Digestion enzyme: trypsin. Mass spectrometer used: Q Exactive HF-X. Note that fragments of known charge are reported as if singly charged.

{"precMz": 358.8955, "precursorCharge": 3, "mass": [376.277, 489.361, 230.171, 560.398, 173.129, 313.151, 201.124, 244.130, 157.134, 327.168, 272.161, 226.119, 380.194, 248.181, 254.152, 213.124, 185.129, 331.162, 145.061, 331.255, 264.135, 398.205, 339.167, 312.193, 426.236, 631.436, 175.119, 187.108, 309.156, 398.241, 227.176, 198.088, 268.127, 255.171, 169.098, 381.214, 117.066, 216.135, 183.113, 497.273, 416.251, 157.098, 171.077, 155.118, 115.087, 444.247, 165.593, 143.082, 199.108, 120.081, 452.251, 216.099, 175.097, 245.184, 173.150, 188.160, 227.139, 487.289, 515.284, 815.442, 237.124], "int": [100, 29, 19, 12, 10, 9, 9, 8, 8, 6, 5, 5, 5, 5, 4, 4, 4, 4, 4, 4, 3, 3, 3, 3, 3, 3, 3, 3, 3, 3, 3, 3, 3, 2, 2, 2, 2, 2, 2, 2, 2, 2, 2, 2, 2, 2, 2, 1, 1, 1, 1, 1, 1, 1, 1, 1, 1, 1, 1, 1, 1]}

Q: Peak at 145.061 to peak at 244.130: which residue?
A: The gap comes to 99.069. The residue that fits is valine (V), residue mass 99.068.

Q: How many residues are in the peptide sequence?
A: Its length is 9 residues.

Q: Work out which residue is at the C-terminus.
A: Lysine, K.

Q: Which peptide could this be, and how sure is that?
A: SGVSLAALK(tmt)
Probability correct: 0.99

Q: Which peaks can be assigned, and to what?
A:
115.087  int. AA-CO
117.066  a2
143.082  int. AA
145.061  b2
157.098  int. GV
157.134  int. LA-CO
169.098  int. VS-H2O
173.129  int. SL-CO
183.113  int. SL-H2O
185.129  int. LA
187.108  int. VS
201.124  int. SL
216.135  a3
226.119  b3-H2O
230.171  cleaved tag
244.130  b3
245.184  y2(2+)
254.152  int. SLA-H2O
272.161  int. SLA
313.151  b4-H2O
331.162  b4
376.277  y1
416.251  a5
426.236  b5-H2O
444.247  b5
487.289  a6
489.361  y2
497.273  b6-H2O
515.284  b6
560.398  y3
631.436  y4

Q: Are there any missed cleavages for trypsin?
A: It has none.